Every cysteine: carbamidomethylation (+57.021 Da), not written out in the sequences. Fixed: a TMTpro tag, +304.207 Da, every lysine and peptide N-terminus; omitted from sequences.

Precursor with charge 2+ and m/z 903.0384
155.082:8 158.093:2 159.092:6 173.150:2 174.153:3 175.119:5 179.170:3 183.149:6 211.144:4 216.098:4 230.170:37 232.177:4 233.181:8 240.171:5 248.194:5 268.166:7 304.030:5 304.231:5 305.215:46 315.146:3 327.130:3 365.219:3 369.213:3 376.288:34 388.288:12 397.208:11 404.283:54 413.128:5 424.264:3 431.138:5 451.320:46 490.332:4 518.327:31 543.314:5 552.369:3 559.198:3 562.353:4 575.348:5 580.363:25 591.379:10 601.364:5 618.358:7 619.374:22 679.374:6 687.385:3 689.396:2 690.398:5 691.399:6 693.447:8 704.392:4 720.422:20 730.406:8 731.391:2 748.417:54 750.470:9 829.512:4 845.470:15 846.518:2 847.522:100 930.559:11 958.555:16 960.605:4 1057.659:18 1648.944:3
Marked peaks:
| m/z | ion |
|---|---|
| 155.082 | int(PG) |
| 183.149 | int(PL-CO) |
| 211.144 | int(PL) |
| 216.098 | int(NT) |
| 268.166 | int(LPG) |
| 305.215 | intact tag |
| 365.219 | int(PLPG) |
| 376.288 | a1 |
| 397.208 | int(PGIE) |
| 404.283 | b1 |
| 424.264 | y5²⁺ |
| 451.320 | y1 |
| 490.332 | a2 |
| 518.327 | b2 |
| 562.353 | y2-H2O |
| 580.363 | y2 |
| 591.379 | a3 |
| 601.364 | b3-H2O |
| 619.374 | b3 |
| 693.447 | y3 |
| 720.422 | a4 |
| 730.406 | b4-H2O |
| 731.391 | b4-NH3 |
| 748.417 | b4 |
| 750.470 | y4 |
| 829.512 | y5-H2O |
| 845.470 | b5 |
| 847.522 | y5 |
| 930.559 | a6 |
| 958.555 | b6 |
| 960.605 | y6 |
| 1057.659 | y7 |
Sequence: VNTEPLPGIEK - near certain, 99%
Mods: only the fixed ones | Elemental formula: C69[13C]14H139N15[15N]4O24 | Error: +1.7 ppm | Intensity explained: 77% | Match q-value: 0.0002 | Observed mass: 1804.062 Da

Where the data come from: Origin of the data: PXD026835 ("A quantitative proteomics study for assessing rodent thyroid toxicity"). Origin (species): Rattus norvegicus. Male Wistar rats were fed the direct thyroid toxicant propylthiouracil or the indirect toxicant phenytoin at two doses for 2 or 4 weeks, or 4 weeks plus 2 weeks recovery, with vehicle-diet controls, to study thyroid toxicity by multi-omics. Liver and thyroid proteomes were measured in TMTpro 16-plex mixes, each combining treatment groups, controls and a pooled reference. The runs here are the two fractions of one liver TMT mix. Recorded for this sample: strain: Wistar (RjHan:WI), male; material: liver; fraction: 1. The protease here was trypsin. Precursors were fragmented using HCD; instrument: Q Exactive HF.